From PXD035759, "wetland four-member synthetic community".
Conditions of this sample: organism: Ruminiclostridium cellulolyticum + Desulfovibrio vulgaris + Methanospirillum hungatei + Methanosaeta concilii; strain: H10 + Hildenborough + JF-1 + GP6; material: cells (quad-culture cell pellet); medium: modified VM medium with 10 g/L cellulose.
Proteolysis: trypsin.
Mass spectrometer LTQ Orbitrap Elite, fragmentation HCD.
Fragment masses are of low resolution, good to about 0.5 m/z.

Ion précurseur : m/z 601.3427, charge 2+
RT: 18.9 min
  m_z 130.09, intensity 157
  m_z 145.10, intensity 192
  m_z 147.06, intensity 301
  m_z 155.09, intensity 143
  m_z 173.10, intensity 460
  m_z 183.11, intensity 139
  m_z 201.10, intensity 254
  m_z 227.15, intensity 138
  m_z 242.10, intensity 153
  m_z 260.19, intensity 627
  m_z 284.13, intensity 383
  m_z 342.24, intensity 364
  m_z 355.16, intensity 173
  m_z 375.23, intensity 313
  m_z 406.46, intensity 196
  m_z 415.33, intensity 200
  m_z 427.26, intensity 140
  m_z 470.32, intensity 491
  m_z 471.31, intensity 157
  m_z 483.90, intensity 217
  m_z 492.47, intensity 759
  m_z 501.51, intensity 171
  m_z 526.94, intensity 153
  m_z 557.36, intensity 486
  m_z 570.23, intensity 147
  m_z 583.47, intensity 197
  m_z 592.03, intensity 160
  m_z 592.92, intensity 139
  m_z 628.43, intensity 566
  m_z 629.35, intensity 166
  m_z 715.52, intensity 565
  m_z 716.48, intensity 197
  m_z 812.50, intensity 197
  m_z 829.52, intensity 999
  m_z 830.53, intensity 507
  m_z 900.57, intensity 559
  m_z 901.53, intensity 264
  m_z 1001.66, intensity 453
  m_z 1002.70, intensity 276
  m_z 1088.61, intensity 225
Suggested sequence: LSTANSASPIIK (99%)
Formula: C52H92N14O18 | Monoisotopic mass: 1200.6714 Da | Precursor mass error: -0.5 ppm | Bond coverage: 10 of 11 | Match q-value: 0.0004 | Protein's organism: Ruminiclostridium cellulolyticum
Fragment annotation: y8 at 829.52, y2 at 260.19, y6 at 628.43, y7 at 715.52, y9 at 900.57, y8 iso1 at 830.53, y4 at 470.32, y5 at 557.36, a2 at 173.10, y10 at 1001.66, b3-H2O at 284.13, y1 at 147.06, y10 iso1 at 1002.70, y9 iso1 at 901.53, b2 at 201.10, y11 at 1088.61, y8^2 at 415.33, y8-NH3 at 812.50, y7 iso1 at 716.48, y8-H2O^2 at 406.46, b4-H2O at 355.16, y10^2 at 501.51, y6 iso1 at 629.35, y1-NH3 at 130.09, y4 iso1 at 471.31, b2-H2O at 183.11